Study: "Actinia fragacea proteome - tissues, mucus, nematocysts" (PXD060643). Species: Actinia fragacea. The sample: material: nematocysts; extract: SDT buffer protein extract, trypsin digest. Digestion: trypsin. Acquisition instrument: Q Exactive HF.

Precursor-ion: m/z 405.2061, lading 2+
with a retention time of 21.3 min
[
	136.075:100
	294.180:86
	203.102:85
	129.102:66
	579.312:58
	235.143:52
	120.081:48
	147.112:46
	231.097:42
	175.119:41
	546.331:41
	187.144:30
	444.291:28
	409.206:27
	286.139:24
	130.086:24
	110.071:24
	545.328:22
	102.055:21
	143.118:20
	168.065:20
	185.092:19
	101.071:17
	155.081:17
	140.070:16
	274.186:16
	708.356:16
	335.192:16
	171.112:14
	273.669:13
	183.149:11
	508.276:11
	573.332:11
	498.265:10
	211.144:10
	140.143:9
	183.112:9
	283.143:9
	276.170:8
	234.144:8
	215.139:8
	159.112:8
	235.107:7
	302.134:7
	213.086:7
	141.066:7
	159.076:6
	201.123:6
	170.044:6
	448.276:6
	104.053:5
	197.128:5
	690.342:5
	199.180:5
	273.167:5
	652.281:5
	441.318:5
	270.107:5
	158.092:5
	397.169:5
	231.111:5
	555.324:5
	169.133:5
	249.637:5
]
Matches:
* TEAVDFK, probability 0.99
Elemental formula: C36H56N8O13; Calculated monoisotopic mass: 808.3967 Da; Mass error: +1.2 ppm; Intensity explained: 45%; Backbone bonds with an ion: 6 of 6; Source protein: Programmed cell death 6-interacting protein-like (LOC116298363, A0A6P8IB78); Observed mass: 808.398 Da
Explained peaks:
[
	136.075:100 <?>
	294.180:86 <y2>
	203.102:85 <a2>
	129.102:66 <y1-H2O>
	579.312:58 <y5>
	235.143:52 <?>
	120.081:48 <immonium F>
	147.112:46 <y1>
	231.097:42 <b2>
	175.119:41 <?>
	546.331:41 <?>
	187.144:30 <?>
	444.291:28 <?>
	409.206:27 <y3>
	286.139:24 <AVD internal>
	130.086:24 <y1-NH3>
	110.071:24 <?>
	545.328:22 <?>
	102.055:21 <immonium E>
	143.118:20 <?>
	168.065:20 <?>
	185.092:19 <?>
	101.071:17 <?>
	155.081:17 <?>
	140.070:16 <?>
	274.186:16 <?>
	708.356:16 <y6>
	335.192:16 <?>
	171.112:14 <?>
	273.669:13 <?>
	183.149:11 <?>
	508.276:11 <y4>
	573.332:11 <?>
	498.265:10 <?>
	211.144:10 <?>
	140.143:9 <?>
	183.112:9 <?>
	283.143:9 <?>
	276.170:8 <y2-H2O>
	234.144:8 <?>
	215.139:8 <?>
	159.112:8 <?>
	235.107:7 <?>
	302.134:7 <b3>
	213.086:7 <b2-H2O>
	141.066:7 <?>
	159.076:6 <?>
	201.123:6 <?>
	170.044:6 <?>
	448.276:6 <?>
	104.053:5 <?>
	197.128:5 <?>
	690.342:5 <y6-H2O>
	199.180:5 <?>
	273.167:5 <?>
	652.281:5 <?>
	441.318:5 <?>
	270.107:5 <?>
	158.092:5 <?>
	397.169:5 <?>
	231.111:5 <?>
	555.324:5 <?>
	169.133:5 <?>
	249.637:5 <?>
]